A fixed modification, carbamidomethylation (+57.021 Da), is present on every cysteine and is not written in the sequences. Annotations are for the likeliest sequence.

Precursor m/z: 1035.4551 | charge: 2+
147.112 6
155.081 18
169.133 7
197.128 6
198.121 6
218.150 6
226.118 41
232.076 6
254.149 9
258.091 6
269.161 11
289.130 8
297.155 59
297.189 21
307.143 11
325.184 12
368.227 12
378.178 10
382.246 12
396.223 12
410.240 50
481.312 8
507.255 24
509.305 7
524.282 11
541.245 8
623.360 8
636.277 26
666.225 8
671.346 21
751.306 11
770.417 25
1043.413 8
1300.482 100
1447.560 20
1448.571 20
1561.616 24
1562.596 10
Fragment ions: 218.150 y2, 378.178 y3, 636.277 y6, 751.306 y7, 1043.413 y9, 1300.482 y11, 1447.560 y12, 1561.616 y13, 197.128 b2, 254.149 b3, 325.184 b4, 396.223 b5, 509.305 b6, 623.360 b7, 770.417 b8, 169.133 a2, 297.189 a4, 368.227 a5, 481.312 a6, 155.081 internal PG, 226.118 internal PGA, 258.091 internal PC, 289.130 internal CK, 297.155 internal PGAA, 410.240 internal PGAAL, 524.282 internal PGAALN, 1448.571 y12 isotope
Candidate: VPGAALNFPCYEDGSNCKA
Match probability: 0.99
Alternative assignments: none close
Elemental formula: C88H132N24O30S2
Cleavages seen: 12 of 18
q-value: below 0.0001
Stretches of unproven order: V1-P2, P9-C10, Y11-E12, G14-N16, K18-A19

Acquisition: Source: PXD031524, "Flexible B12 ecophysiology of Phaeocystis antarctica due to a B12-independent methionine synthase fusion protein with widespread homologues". The biological source of the sample is Phaeocystis antarctica. The enzyme used for digestion was trypsin. Which instrument? Q Exactive.